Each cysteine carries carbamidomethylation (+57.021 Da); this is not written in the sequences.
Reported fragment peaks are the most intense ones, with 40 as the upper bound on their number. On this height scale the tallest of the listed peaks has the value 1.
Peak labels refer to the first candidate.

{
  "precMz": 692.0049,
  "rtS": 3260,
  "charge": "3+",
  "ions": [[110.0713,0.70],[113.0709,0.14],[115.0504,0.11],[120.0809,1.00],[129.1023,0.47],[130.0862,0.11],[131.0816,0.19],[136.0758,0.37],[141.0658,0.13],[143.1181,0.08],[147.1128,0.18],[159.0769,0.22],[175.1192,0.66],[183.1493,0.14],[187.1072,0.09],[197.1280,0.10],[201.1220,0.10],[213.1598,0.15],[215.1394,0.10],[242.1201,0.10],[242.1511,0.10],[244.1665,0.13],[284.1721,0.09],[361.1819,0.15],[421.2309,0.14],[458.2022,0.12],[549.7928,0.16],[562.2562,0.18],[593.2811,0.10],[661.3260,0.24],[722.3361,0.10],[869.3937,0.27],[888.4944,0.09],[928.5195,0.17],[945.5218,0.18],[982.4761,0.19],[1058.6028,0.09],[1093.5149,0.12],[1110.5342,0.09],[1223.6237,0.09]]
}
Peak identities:
* 147.1128 = y1
* 284.1721 = y2
* 421.2309 = y3
* 593.2811 = y5
* 869.3937 = y7
* 982.4761 = y8
* 1110.5342 = y9
* 1223.6237 = y10
* 159.0769 = b2
* 129.1023 = y1-H2O
* 130.0862 = y1-NH3
* 1093.5149 = y9-NH3
* 141.0658 = b2-H2O
* 131.0816 = a2
* 242.1511 = internal-LQ
* 110.0713 = imm H
* 120.0809 = imm F
Leading candidate: GTTGTQASFLQLFEGDHHK [0.99]
Elemental formula: C91H136N26O30; Bonds covered: 9 of 18; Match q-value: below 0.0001; Source protein: Adenylosuccinate lyase (ADSL, A0A5F9D1F8); Protein's organism: Oryctolagus cuniculus; Order not shown by the fragments: G1-T2, T3-F9, F13-E14, G15-D16

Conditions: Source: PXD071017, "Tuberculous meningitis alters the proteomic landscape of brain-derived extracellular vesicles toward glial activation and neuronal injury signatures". The sample was obtained from Oryctolagus cuniculus. Sample conditions: material: brain-derived extracellular vesicles. The digestion used trypsin. The mass spectrometer used for acquisition was Orbitrap Exploris 240.